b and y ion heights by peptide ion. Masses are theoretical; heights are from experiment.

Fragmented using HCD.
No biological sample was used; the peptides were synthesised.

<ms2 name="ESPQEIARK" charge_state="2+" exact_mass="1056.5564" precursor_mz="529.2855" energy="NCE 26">
<x>147.113 217.082 374.251 421.248 464.764 487.335 616.378 744.436 841.489 911.458</x>
<y>0.02 0.03 0.05 1.00 0.10 0.06 0.07 0.03 0.11 0.02</y>
<assignment>"y1" "b2" "y3" "y7++" "y8++" "y4" "y5" "y6" "y7" "b8"</assignment>
</ms2>

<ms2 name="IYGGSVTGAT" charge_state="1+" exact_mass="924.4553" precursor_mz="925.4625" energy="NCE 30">
<x>120.066 191.103 248.124 277.155 334.176 349.172 391.198 448.240 478.230 535.272 577.298 592.294 649.315 678.346 735.367 806.404 812.378</x>
<y>0.08 0.23 0.13 0.95 0.44 1.00 0.67 0.33 0.59 0.13 0.54 0.08 0.23 0.41 0.31 0.36 0.18</y>
<assignment>"y1" "y2" "y3" "b2" "b3" "y4" "b4" "y5" "b5" "y6" "b6" "y7" "y8" "b7" "b8" "b9" "y9"</assignment>
</ms2>

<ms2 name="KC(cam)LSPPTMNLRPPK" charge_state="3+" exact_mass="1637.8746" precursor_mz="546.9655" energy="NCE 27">
<x>147.113 244.166 245.128 289.133 293.655 341.218 342.181 362.727 392.705 402.217 428.247 489.249 497.319 527.297 575.824 586.302 610.404 619.340 649.839 675.882 698.365 724.446 755.897 784.402 855.487 915.443 956.535 1053.587 1150.640</x>
<y>0.34 0.10 0.07 0.14 0.14 0.28 0.10 0.14 0.10 0.66 0.17 0.38 0.28 0.07 1.00 0.34 0.21 0.38 0.38 0.14 0.10 0.76 0.69 0.41 0.31 0.10 0.17 0.21 0.10</y>
<assignment>"y1" "y2" "b4++" "b2" "b5++" "y3" "b6++" "y6++" "b7++" "b3" "y7++" "b4" "y4" "y9++" "y10++" "b5" "y5" "y11++" "b11++" "y12++" "b12++" "y6" "y13++" "b7" "y7" "b8" "y8" "y9" "y10"</assignment>
</ms2>

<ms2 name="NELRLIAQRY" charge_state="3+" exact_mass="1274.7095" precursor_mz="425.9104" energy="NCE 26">
<x>182.081 244.093 257.143 269.143 313.685 325.685 338.182 460.277 466.241 513.278 516.819 537.278 581.341 626.362 650.362 739.446 763.446</x>
<y>0.02 0.07 0.02 0.08 0.02 0.02 0.04 0.16 0.26 0.04 1.00 0.96 0.39 0.11 0.07 0.01 0.02</y>
<assignment>"y1" "b2" "b4++" "y4++" "b5++" "y5++" "y2" "y7++" "y3" "b4" "y8++" "y4" "y9++" "b5" "y5" "b6" "y6"</assignment>
</ms2>

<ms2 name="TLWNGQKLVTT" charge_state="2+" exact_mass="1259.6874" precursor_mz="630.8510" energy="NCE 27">
<x>120.066 215.139 221.113 401.218 414.722 471.264 523.785 571.322 689.419 700.341 746.441 860.484 941.520 1040.589 1046.563 1141.636</x>
<y>0.58 0.61 1.00 0.16 0.13 0.13 0.29 0.32 0.16 0.16 0.35 0.48 0.42 0.94 0.65 0.23</y>
<assignment>"y1" "b2" "y2" "b3" "b7++" "b8++" "y9++" "b10++" "y6" "b6" "y7" "y8" "b8" "b9" "y9" "b10"</assignment>
</ms2>

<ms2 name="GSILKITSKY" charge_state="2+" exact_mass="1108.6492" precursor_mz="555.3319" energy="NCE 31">
<x>145.061 182.081 258.145 310.176 370.221 371.229 397.208 426.763 464.795 483.305 498.256 499.324 526.821 611.340 612.408 713.456 739.435 800.488 852.519 928.583 965.603</x>
<y>0.12 0.41 0.66 0.31 0.10 0.49 0.25 0.22 0.09 0.24 0.44 0.09 0.13 0.62 0.46 0.25 1.00 0.25 0.82 0.09 0.12</y>
<assignment>"b2" "y1" "b3" "y2" "y6++" "b4" "y3" "y7++" "b9++" "y8++" "y4" "b5" "y9++" "y5" "b6" "b7" "y6" "b8" "y7" "b9" "y8"</assignment>
</ms2>

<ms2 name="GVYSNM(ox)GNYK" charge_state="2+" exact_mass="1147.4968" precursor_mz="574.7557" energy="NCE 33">
<x>147.113 157.097 310.176 320.160 371.663 407.193 415.179 424.219 481.241 496.711 628.276 725.292 742.319 829.351 839.335 992.414</x>
<y>0.12 0.25 0.17 0.08 0.05 0.06 0.04 0.10 0.36 0.17 0.21 0.06 0.46 1.00 0.06 0.50</y>
<assignment>"y1" "b2" "y2" "b3" "y6++" "b4" "y7++" "y3" "y4" "y8++" "y5" "b7" "y6" "y7" "b8" "y8"</assignment>
</ms2>

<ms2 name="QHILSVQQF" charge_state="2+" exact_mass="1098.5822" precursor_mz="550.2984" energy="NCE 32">
<x>166.086 266.125 290.166 294.145 339.700 379.209 403.730 422.203 467.759 492.293 579.325 678.393 806.452 934.510</x>
<y>1.00 0.42 0.03 0.35 0.04 0.64 0.06 0.05 0.12 0.28 0.46 0.55 0.42 0.16</y>
<assignment>"y1" "b2" "b5++" "y2" "b6++" "b3" "b7++" "y3" "b8++" "b4" "b5" "b6" "b7" "b8"</assignment>
</ms2>

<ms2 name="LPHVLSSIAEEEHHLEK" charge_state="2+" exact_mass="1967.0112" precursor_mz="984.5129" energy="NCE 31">
<x>147.113 211.144 276.155 348.203 389.239 447.271 526.298 560.355 647.388 663.357 704.839 721.867 734.420 761.381 790.397 792.400 810.915 846.939 847.504 879.444 911.460 918.541 921.442 927.971 1047.583 1050.485 1121.522 1176.626 1234.606 1305.668 1321.638 1408.670 1442.727 1521.754 1579.786 1620.823 1757.882</x>
<y>0.05 0.12 0.09 0.99 0.21 0.87 0.48 0.37 0.11 0.42 0.02 0.05 0.08 0.07 0.19 0.19 0.10 0.11 0.08 0.98 0.13 0.07 0.18 0.37 0.05 0.17 0.49 0.06 0.20 0.09 0.33 0.76 0.10 1.00 0.03 0.33 0.18</y>
<assignment>"y1" "b2" "y2" "b3" "y3" "b4" "y4" "b5" "b6" "y5" "y12++" "b13++" "b7" "y13++" "b14++" "y6" "y14++" "b15++" "b8" "y15++" "b16++" "b9" "y7" "y16++" "b10" "y8" "y9" "b11" "y10" "b12" "y11" "y12" "b13" "y13" "b14" "y14" "y15"</assignment>
</ms2>

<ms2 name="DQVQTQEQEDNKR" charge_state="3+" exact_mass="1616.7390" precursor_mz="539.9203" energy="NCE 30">
<x>175.119 244.093 303.214 343.161 395.196 417.257 459.717 523.747 532.284 574.271 638.300 661.326 687.834 722.321 789.385 918.428 1046.486 1147.534</x>
<y>0.08 0.86 0.03 0.09 0.04 0.08 0.06 0.09 0.08 0.55 0.52 0.10 1.00 0.04 0.14 0.15 0.07 0.16</y>
<assignment>"y1" "b2" "y2" "b3" "y6++" "y3" "y7++" "y8++" "y4" "y9++" "y10++" "y5" "y11++" "b12++" "y6" "y7" "y8" "y9"</assignment>
</ms2>

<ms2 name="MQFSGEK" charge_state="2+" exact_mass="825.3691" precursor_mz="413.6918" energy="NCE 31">
<x>147.113 260.106 276.155 333.177 407.175 420.209 567.277 695.336</x>
<y>0.32 0.31 0.07 0.28 0.02 0.43 1.00 0.22</y>
<assignment>"y1" "b2" "y2" "y3" "b3" "y4" "y5" "y6"</assignment>
</ms2>

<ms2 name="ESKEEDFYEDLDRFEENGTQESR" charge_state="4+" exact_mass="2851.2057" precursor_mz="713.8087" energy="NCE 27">
<x>175.119 260.130 262.151 310.654 391.194 474.219 514.714 519.252 579.235 603.262 620.300 636.749 676.813 677.321 718.289 734.327 790.869 791.364 848.382 865.357 902.389 912.903 920.407 966.910 994.435 1028.421 1031.432 1088.453 1116.964 1254.525 1272.490</x>
<y>0.07 0.04 0.15 0.07 0.16 0.04 0.02 0.35 0.04 0.04 0.13 0.04 0.07 0.25 0.18 0.31 0.36 0.24 1.00 0.35 0.04 0.87 0.04 0.09 0.24 0.07 0.18 0.05 0.07 0.02 0.04</y>
<assignment>"y1" "y4++" "y2" "y5++" "y3" "b4" "b8++" "y4" "b9++" "b5" "y5" "b10++" "y11++" "y6" "b6" "y12++" "y13++" "y7" "y14++" "b7" "b14++" "y15++" "y8" "b15++" "y16++" "b8" "b16++" "b17++" "b18++" "y20++" "b10"</assignment>
</ms2>